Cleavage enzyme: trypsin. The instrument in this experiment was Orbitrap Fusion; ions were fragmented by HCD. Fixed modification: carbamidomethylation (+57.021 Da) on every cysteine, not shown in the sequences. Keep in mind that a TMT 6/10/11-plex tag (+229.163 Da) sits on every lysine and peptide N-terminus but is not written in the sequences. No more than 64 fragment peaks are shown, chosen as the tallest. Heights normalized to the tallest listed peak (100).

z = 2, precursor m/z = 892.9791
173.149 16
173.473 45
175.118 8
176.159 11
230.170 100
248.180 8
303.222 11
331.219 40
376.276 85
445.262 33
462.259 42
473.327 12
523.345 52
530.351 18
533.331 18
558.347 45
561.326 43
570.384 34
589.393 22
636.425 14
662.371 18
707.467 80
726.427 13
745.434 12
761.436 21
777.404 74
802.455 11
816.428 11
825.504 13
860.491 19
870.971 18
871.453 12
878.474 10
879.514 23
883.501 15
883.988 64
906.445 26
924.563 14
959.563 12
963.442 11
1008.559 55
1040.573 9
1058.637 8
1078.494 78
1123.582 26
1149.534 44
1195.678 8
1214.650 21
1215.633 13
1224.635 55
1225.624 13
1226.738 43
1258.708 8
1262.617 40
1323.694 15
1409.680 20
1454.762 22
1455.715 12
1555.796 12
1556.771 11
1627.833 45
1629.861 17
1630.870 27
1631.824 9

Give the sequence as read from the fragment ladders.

The precursor is at m/z 892.9791, its charge is 2+, and its neutral mass is 1783.944 Da.

Start at 19.018 (water plus a proton) and follow the y series from the C-terminus:
y1 376.276: +357.258 = K(+229.16)
y2 523.345: +147.069 = F
y3 636.425: +113.080 = L/I
y4 707.467: +71.042 = A
y6 879.514: +172.047 = a mass that would fit D + G
y7 1008.559: +129.045 = E
y8 1123.582: +115.023 = D
y9 1224.635: +101.053 = T
y10 1323.694: +99.059 = V
Gap from the last y ion to MH+: 461.26 = a mass that would fit M + T, after taking off the terminal +229.16

b-ion series, N-terminus onward, starting at 1.007 (a proton):
b1 331.219: +330.212 = T with the terminal +229.16
b2 462.259: +131.040 = M
b3 561.326: +99.067 = V
b4 662.371: +101.045 = T
b5 777.404: +115.033 = D
b6 906.445: +129.041 = E
b8 1078.494: +172.049 = a mass that would fit D + G
b9 1149.534: +71.040 = A
b10 1262.617: +113.083 = L/I
b11 1409.680: +147.063 = F
From the last b ion to the whole peptide (MH+, less water): 357.26 = K(+229.16)

That gives TMVTDE[gap 172.049]ALFK; these steps do not settle the rest. Mass does not tell L from I, so L stands for either.

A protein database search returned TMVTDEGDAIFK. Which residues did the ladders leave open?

Gap 172.049 -> GD (172.048)
Whole peptide: calculated 1783.943 Da, measured 1783.944.

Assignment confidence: 0.99
Ion assignments:
- 230.170: cleaved tag
- 376.276: y1
- 707.467: y4
- 1078.494: b8
- 777.404: b5
- 1008.559: y7
- 1224.635: y9
- 523.345: y2
- 1149.534: b9
- 561.326: b3
- 462.259: b2
- 331.219: b1
- 1262.617: b10
- 1123.582: y8
- 906.445: b6
- 879.514: y6
- 1409.680: b11
- 533.331: a3
- 662.371: b4
- 1323.694: y10
- 636.425: y3
- 303.222: a1